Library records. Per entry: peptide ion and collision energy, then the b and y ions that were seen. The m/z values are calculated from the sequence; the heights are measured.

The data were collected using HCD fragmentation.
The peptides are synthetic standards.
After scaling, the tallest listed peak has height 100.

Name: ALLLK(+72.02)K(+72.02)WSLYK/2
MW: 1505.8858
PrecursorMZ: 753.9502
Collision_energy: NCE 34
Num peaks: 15
147.113 37 y(1)
185.128 100 b(2)
298.213 61 b(3)
310.176 42 y(2)
411.297 7 b(4)
423.260 17 y(3)
510.292 42 y(4)
548.805 10 y(7)^2
605.348 6 y(8)^2
611.413 7 b(5)
696.372 49 y(5)
896.488 66 y(6)
1096.604 71 y(7)
1209.688 48 y(8)
1322.772 23 y(9)

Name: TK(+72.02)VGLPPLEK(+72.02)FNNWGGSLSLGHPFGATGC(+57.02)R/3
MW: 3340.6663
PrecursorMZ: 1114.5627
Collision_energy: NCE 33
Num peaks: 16
175.119 12 y(1)
201.123 3 b(3)^2
302.171 100 b(2)
383.229 7 b(7)^2
392.171 3 y(3)
401.239 33 b(3)
458.261 39 b(4)
530.243 3 y(10)^2
571.345 13 b(5)
621.277 6 y(6)
787.381 2 y(16)^2
1059.479 20 y(10)
1289.119 15 y(23)^2
1471.224 3 y(27)^2
1516.733 6 y(15)
1573.754 10 y(16)

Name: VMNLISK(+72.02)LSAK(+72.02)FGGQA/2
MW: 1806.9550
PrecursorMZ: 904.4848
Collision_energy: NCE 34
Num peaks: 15
218.114 20 y(2)
231.116 26 b(2)
275.135 14 y(3)
332.156 13 y(4)
345.159 100 b(3)
458.243 52 b(4)
479.225 37 y(5)
571.327 17 b(5)
658.359 7 b(6)
679.341 17 y(6)
837.410 4 y(8)
858.475 18 b(7)
950.494 4 y(9)
971.559 8 b(8)
1129.629 3 b(10)

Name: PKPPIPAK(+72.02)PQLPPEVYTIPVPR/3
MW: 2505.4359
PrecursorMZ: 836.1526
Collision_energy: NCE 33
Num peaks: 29
175.119 15 y(1)
186.124 3 y(3)^2
226.155 12 b(2)
272.172 4 y(2)
323.208 2 b(3)
451.279 3 b(8)^2
468.293 28 y(4)
499.805 3 b(9)^2
533.345 8 b(5)
563.835 13 b(10)^2
581.377 7 y(5)
585.830 10 y(10)^2
620.377 2 b(11)^2
630.397 5 b(6)
634.356 100 y(11)^2
682.425 12 y(6)
701.434 2 b(7)
831.485 2 b(15)^2
845.488 22 y(7)
901.551 21 b(8)
944.556 17 y(8)
1073.599 9 y(9)
1126.662 8 b(10)
1141.151 4 y(20)^2
1170.652 49 y(10)
1239.746 31 b(11)
1267.704 89 y(11)
1380.789 5 y(12)
1605.900 6 y(14)

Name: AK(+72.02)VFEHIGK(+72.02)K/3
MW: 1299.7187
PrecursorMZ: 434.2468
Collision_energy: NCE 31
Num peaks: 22
147.113 57 y(1)
259.652 1 b(4)^2
272.160 92 b(2)
327.700 35 y(5)^2
347.229 5 y(2)
371.229 11 b(3)
392.222 14 y(6)^2
392.703 18 b(6)^2
404.250 78 y(3)
449.245 3 b(7)^2
465.756 60 y(7)^2
477.756 2 b(8)^2
515.290 100 y(8)^2
517.334 43 y(4)
518.297 7 b(4)
615.348 40 y(9)^2
647.340 6 b(5)
654.393 30 y(5)
783.436 44 y(6)
784.399 9 b(6)
930.504 31 y(7)
1029.573 3 y(8)

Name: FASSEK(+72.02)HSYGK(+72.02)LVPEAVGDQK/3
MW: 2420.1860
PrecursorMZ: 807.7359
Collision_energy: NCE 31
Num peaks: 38
147.113 11 y(1)
219.113 15 b(2)
275.171 12 y(2)
306.145 4 b(3)
390.198 6 y(3)
422.214 36 y(8)^2
430.201 2 b(7)^2
447.220 13 y(4)
522.219 1 b(5)
546.288 13 y(5)
555.249 1 b(9)^2
583.759 1 b(10)^2
617.325 22 y(6)
683.817 17 b(11)^2
738.391 1 y(13)^2
740.359 5 b(12)^2
746.368 7 y(7)
781.907 1 y(14)^2
789.894 1 b(13)^2
843.421 100 y(8)
850.436 1 y(15)^2
859.394 5 b(7)
938.460 1 b(16)^2
942.489 17 y(9)
946.427 5 b(8)
1055.573 3 y(10)
1058.531 2 y(18)^2
1074.018 1 b(19)^2
1102.047 2 y(19)^2
1109.490 6 b(9)
1137.566 2 y(20)^2
1138.047 3 b(20)^2
1166.511 8 b(10)
1312.711 1 y(12)
1366.627 10 b(11)
1479.711 4 b(12)
1562.806 1 y(14)
1578.780 2 b(13)

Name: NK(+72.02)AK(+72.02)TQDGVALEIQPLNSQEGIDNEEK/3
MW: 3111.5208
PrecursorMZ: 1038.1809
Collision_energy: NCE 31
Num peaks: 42
147.113 12 y(1)
260.124 1 y(4)^2
276.155 5 y(2)
315.166 23 b(2)
386.203 5 b(3)
465.730 2 b(7)^2
494.241 11 b(8)^2
519.241 13 y(4)
543.775 19 b(9)^2
579.293 41 b(10)^2
586.320 21 b(4)
634.268 12 y(5)
635.836 20 b(11)^2
687.367 19 b(5)
688.320 1 y(12)^2
700.357 12 b(12)^2
736.847 35 y(13)^2
747.352 4 y(6)
804.373 26 y(7)
815.426 11 b(6)
869.455 6 b(15)^2
930.453 9 b(7)
933.416 16 y(8)
987.474 21 b(8)
1026.534 5 b(18)^2
1061.475 7 y(9)
1086.543 17 b(9)
1148.507 6 y(10)
1157.580 28 b(10)
1183.595 3 b(21)^2
1262.550 25 y(11)
1270.664 4 b(11)
1297.651 1 b(23)^2
1354.672 16 b(24)^2
1375.634 3 y(12)
1399.688 10 y(25)^2
1399.706 10 b(12)
1472.686 100 y(13)
1512.790 1 b(13)
1600.745 14 y(14)
1640.849 1 b(14)
1713.829 3 y(15)

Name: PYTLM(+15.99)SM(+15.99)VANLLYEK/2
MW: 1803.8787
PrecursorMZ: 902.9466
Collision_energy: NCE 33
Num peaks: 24
147.113 53 y(1)
261.123 100 b(2)
276.155 34 y(2)
362.171 88 b(3)
439.219 81 y(3)
475.255 18 b(4)
552.303 34 y(4)
622.291 10 b(5)
665.387 22 y(5)
709.323 9 b(6)
779.430 27 y(6)
850.467 36 y(7)
856.358 10 b(7)
949.535 31 y(8)
955.426 13 b(8)
1026.464 8 b(9)
1096.571 7 y(9)
1140.506 25 b(10)
1183.603 39 y(10)
1253.590 18 b(11)
1330.638 21 y(11)
1366.675 6 b(12)
1443.722 8 y(12)
1544.770 16 y(13)

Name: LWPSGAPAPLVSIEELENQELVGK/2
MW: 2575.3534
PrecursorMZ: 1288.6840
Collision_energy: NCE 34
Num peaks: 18
147.113 41 y(1)
204.134 97 y(2)
300.171 57 b(2)
303.203 76 y(3)
416.287 53 y(4)
545.329 33 y(5)
612.314 59 b(6)
787.431 73 y(7)
916.473 36 y(8)
1029.557 26 y(9)
1158.600 38 y(10)
1287.643 56 y(11)
1289.725 74 b(13)
1400.727 33 y(12)
1487.759 100 y(13)
1586.827 29 y(14)
1796.964 43 y(16)
1965.054 25 y(18)

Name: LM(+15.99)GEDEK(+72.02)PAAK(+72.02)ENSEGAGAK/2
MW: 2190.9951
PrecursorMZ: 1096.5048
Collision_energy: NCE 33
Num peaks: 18
147.113 8 y(1)
261.127 11 b(2)
275.171 6 y(3)
318.148 4 b(3)
346.208 3 y(4)
403.230 11 y(5)
447.191 7 b(4)
532.273 4 y(6)
562.218 5 b(5)
619.305 7 y(7)
733.348 14 y(8)
862.390 19 y(9)
891.376 4 b(7)
1062.506 14 y(10)
1133.543 12 y(11)
1301.633 100 y(13)
1501.749 6 y(14)
1630.792 5 y(15)

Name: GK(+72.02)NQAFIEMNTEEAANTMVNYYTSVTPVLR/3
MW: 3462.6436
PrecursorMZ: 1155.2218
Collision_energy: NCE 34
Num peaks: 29
175.119 30 y(1)
258.145 36 b(2)
286.145 2 b(5)^2
288.203 12 y(2)
372.188 18 b(3)
387.271 2 y(3)
484.324 95 y(4)
500.246 14 b(4)
571.283 20 b(5)
585.372 78 y(5)
653.808 1 b(11)^2
684.440 24 y(6)
718.352 16 b(6)
771.472 53 y(7)
831.436 17 b(7)
872.520 88 y(8)
960.479 7 b(8)
1035.583 100 y(9)
1091.519 4 b(9)
1198.647 41 y(10)
1306.610 1 b(11)
1312.690 96 y(11)
1411.758 45 y(12)
1435.652 2 b(12)
1542.798 20 y(13)
1643.846 10 y(14)
1757.889 10 y(15)
1828.926 5 y(16)
1899.963 3 y(17)

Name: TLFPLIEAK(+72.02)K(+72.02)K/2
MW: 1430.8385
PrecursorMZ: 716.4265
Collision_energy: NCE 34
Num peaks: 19
147.113 6 y(1)
215.139 91 b(2)
347.229 22 y(2)
362.207 6 b(3)
374.216 1 y(5)^2
430.758 2 y(6)^2
459.260 2 b(4)
487.300 1 y(7)^2
535.826 37 y(8)^2
543.316 1 b(9)^2
547.345 18 y(3)
572.344 1 b(5)
609.361 12 y(9)^2
618.382 30 y(4)
747.425 51 y(5)
860.509 64 y(6)
973.593 32 y(7)
1070.646 100 y(8)
1217.714 14 y(9)